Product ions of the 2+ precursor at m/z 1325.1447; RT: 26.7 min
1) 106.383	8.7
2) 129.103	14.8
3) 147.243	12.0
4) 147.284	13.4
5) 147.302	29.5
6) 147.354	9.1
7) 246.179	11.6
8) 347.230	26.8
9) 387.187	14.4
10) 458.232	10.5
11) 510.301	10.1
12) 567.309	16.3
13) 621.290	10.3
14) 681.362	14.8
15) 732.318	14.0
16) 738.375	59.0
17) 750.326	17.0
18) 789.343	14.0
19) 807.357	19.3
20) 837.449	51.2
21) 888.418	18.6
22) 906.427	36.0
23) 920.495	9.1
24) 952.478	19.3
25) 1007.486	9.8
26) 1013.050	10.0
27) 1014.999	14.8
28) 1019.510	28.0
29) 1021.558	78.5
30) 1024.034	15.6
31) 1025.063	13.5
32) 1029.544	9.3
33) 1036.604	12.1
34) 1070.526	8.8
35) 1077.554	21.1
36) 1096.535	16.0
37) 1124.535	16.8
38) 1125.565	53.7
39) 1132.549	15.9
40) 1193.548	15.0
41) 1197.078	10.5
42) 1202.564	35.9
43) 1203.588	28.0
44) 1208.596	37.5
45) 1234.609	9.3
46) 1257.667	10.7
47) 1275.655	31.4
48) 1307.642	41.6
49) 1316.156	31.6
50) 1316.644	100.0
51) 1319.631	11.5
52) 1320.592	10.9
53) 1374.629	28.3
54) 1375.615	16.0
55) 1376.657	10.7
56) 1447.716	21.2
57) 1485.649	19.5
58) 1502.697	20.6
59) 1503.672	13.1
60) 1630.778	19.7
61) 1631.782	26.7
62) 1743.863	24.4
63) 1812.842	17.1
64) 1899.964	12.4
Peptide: VGTEAYEGVIKQGDSYDVGNGYTVK (confident)
Mods: none | Precursor error: +5.4 ppm | Explained intensity: 61% | Bond coverage: 18 of 24 | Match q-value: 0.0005 | Observed mass: 2648.275 Da | Residues whose order the peaks leave open: V1-E4, G13-D14, S15-Y16, V24-K25
Peak identities: 246.179: y2; 347.230: y3; 510.301: y4; 567.309: y5; 681.362: y6; 738.375: y7; 837.449: y8; 952.478: y9; 1202.564: y11; 1374.629: y13; 1502.697: y14; 1630.778: y15; 1743.863: y16; 1899.964: y18; 1014.999: y19 2+; 1096.535: y20 2+; 387.187: b4; 458.232: b5; 621.290: b6; 750.326: b7; 807.357: b8; 906.427: b9; 1019.510: b10; 1275.655: b12; 1447.716: b14; 1812.842: b17; 1485.649: y14-NH3; 732.318: b7-H2O; 789.343: b8-H2O; 888.418: b9-H2O; 1257.667: b12-H2O; 1193.548: b23-H2O 2+; 129.103: a2; 1316.156: precursor-H2O 2+; 1316.644: precursor-NH3 2+; 1631.782: y15 iso1

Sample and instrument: Organisms in this study: Nitratidesulfovibrio vulgaris str. Hildenborough and Methanococcus maripaludis S2. Recorded for this sample: treatment: monoculture; material: whole cells; medium: CCMA medium, anaerobic, 37 °C; time: stationary phase. Proteins were cut into peptides with trypsin. Instrument: Orbitrap Exploris 480; fragmentation: HCD.